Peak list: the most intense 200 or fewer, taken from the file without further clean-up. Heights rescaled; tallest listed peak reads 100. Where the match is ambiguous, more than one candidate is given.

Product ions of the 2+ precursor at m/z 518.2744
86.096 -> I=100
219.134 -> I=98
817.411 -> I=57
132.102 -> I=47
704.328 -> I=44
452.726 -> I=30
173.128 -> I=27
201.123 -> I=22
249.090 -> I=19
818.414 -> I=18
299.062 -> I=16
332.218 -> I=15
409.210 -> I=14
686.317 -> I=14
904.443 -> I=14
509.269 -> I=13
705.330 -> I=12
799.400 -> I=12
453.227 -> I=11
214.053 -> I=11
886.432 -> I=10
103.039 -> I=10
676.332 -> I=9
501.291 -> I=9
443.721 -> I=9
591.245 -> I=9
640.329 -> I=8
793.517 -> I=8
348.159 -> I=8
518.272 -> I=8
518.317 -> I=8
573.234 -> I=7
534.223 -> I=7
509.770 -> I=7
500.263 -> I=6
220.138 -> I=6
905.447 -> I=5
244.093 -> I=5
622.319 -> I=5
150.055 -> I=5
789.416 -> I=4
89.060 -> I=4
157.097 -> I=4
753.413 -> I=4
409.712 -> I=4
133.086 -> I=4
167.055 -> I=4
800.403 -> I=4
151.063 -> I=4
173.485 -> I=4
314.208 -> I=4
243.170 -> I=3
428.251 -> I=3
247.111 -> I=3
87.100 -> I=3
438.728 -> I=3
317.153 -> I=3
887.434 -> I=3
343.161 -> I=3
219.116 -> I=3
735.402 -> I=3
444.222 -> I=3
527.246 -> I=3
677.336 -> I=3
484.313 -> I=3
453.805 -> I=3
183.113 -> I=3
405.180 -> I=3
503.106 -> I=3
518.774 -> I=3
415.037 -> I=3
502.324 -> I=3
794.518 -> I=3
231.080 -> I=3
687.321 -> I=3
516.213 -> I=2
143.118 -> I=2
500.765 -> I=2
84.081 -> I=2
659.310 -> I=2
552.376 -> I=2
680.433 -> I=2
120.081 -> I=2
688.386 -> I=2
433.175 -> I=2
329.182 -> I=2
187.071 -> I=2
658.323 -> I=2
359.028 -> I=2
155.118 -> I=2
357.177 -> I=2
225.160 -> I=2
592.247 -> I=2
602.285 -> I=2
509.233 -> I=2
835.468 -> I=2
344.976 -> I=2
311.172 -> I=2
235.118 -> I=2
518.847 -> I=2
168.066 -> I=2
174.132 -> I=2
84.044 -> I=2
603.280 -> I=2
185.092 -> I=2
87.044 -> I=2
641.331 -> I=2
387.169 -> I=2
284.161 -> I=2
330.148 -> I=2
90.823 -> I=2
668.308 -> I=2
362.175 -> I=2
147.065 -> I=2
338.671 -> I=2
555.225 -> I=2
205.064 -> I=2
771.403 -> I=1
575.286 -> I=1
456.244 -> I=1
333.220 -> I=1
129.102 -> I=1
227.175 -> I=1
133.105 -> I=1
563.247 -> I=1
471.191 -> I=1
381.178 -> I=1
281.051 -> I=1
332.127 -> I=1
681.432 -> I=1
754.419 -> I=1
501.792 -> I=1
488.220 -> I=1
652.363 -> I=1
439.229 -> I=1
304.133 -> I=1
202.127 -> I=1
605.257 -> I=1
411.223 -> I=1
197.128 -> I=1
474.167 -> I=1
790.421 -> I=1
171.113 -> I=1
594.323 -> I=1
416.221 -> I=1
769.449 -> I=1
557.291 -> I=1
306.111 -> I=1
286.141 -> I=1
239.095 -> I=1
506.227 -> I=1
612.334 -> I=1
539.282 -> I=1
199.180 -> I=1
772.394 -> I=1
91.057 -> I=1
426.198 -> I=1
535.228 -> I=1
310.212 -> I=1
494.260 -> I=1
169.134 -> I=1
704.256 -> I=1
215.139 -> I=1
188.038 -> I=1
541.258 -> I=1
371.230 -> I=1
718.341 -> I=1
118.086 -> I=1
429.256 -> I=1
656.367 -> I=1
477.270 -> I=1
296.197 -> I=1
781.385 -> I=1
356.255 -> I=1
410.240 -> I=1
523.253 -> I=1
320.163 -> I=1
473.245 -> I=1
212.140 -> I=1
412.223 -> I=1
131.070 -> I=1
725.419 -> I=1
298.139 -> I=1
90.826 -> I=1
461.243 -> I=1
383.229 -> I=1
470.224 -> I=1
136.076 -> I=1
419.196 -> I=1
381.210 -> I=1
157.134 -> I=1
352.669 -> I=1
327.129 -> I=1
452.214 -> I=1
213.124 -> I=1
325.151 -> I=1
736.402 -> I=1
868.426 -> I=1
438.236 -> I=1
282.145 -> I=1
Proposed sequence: TM[+15.9949]VGEGILSL
Reliability: almost certain
Also possible: none found
PTMs: oxidation on M2
Monoisotopic mass: 1034.5318 Da
Mass error: +2.4 ppm
Bonds covered: 8 of 9
Protein: Oxysterol-binding protein-related protein 11 (OSBPL11, Q9BXB4)
Position in protein: 547-556
Taxon: Homo sapiens
Measured neutral mass: 1034.534 Da
Order not fixed by the main ion series: T1-M2
Interpreted peaks: 84.044 = imm E-H2O | 86.096 = imm L/I | 87.100 = imm L/I 13C | 129.102 = int. VG-CO | 132.102 = y1 | 133.105 = y1 13C | 143.118 = int. GI-CO | 157.097 = int. VG | 171.113 = int. GI | 185.092 = b2-CH4SO | 187.071 = int. GE | 199.180 = int. IL-CO | 201.123 = y2-H2O | 202.127 = y2-H2O 13C | 219.116 = int. M[+15.9949]V-CO | 219.134 = y2 | 220.138 = y2 13C | 227.175 = int. IL | 231.080 = b2-H2O | 244.093 = int. GEG | 247.111 = int. M[+15.9949]V | 249.090 = b2 | 284.161 = b3-CH4SO | 286.141 = int. VGE | 304.133 = int. M[+15.9949]VG | 314.208 = y3-H2O | 320.163 = a3 | 330.148 = b3-H2O | 332.218 = y3 | 333.220 = y3 13C | 343.161 = int. VGEG | 348.159 = b3 | 357.177 = int. GEGI | 371.230 = int. GILS | 387.169 = b4-H2O | 405.180 = b4 | 433.175 = int. M[+15.9949]VGE | 470.224 = b5-CH4SO | 484.313 = y5-H2O | 502.324 = y5 | 506.227 = a5 | 509.269 = prec-H2O²⁺ | 509.770 = prec-H2O²⁺ 13C | 516.213 = b5-H2O | 518.272 = prec²⁺ | 518.774 = prec²⁺ 13C | 527.246 = b6-CH4SO | 534.223 = b5 | 535.228 = b5 13C | 563.247 = a6 | 573.234 = b6-H2O | 591.245 = b6 | 592.247 = b6 13C | 640.329 = b7-CH4SO | 641.331 = b7-CH4SO 13C | 676.332 = a7 | 677.336 = a7 13C | 686.317 = b7-H2O | 687.321 = b7-H2O 13C | 688.386 = y7 | 704.328 = b7 | 705.330 = b7 13C | 753.413 = b8-CH4SO | 754.419 = b8-CH4SO 13C | 769.449 = y8-H2O | 789.416 = a8 | 790.421 = a8 13C | 799.400 = b8-H2O | 800.403 = b8-H2O 13C | 817.411 = b8 | 818.414 = b8 13C | 886.432 = b9-H2O | 887.434 = b9-H2O 13C | 904.443 = b9 | 905.447 = b9 13C

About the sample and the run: organism=Homo sapiens. Sample details: run type: fraction series; strain: SK-N-MC expressing HLA-A*02:01; material: cells; health: Ewing sarcoma; treatment: interferon gamma; dose: 100 IU/mL; time: 24 h; extract: HLA class I peptides (bb7.2 immunoprecipitation); fraction: 2. Digestion: none; peptides measured without protease treatment. The spectra come from Orbitrap Fusion, and fragmentation was by HCD.